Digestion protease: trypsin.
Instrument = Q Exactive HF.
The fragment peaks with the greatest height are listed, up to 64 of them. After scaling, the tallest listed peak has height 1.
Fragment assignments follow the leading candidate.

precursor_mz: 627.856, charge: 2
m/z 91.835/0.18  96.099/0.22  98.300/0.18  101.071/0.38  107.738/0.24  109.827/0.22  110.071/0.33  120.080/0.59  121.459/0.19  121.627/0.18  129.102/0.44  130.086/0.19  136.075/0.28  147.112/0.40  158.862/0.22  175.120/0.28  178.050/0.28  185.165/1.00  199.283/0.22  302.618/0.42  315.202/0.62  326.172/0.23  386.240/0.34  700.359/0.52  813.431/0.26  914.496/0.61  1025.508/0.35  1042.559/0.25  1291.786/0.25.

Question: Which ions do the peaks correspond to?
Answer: 185.165: a2, 315.202: y3, 914.496: y9, 700.359: y7, 129.102: y1-H2O, 147.112: y1, 101.071: imm. Q, 1025.508: y10-NH3, 386.240: y4, 813.431: y8, 1042.559: y10, 130.086: y1-NH3

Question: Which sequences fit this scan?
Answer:
  LVQTLANEAPAK (very high, 99%)